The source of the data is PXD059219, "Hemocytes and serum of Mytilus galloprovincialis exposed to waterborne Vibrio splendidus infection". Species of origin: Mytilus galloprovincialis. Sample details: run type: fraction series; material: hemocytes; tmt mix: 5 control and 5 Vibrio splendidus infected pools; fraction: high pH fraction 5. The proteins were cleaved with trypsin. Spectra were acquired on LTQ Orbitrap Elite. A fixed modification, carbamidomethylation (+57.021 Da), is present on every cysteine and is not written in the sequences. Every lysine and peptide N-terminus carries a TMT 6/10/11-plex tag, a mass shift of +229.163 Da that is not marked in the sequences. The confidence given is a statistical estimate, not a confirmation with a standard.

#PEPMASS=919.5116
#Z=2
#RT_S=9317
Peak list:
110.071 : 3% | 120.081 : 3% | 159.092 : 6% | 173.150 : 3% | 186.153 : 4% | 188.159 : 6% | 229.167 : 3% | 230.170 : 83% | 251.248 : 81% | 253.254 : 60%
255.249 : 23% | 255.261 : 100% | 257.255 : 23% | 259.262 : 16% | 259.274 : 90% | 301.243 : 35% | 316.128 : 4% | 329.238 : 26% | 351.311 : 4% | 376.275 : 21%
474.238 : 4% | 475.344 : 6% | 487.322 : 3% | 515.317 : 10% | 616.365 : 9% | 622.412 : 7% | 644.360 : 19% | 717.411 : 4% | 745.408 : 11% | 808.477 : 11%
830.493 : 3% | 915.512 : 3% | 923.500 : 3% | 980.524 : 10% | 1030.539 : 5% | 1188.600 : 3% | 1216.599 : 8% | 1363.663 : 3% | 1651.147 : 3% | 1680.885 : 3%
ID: VWETLGDGEFVK
Conf.: firm, 99%
Calculated mass: 1837.0027 Da | Precursor error: +3.2 ppm | Explained intensity: 40% | Precursor neutral mass: 1837.009 Da
Peak annotations:
- 120.081: imm. F
- 159.092: imm. W
- 230.170: tag ion
- 301.243: a1
- 329.238: b1
- 376.275: y1
- 475.344: y2
- 487.322: a2
- 515.317: b2
- 616.365: a3
- 622.412: y3
- 644.360: b3
- 717.411: a4
- 745.408: b4
- 808.477: y5
- 915.512: b6
- 923.500: y6
- 980.524: y7
- 1030.539: b7
- 1216.599: b9
- 1363.663: b10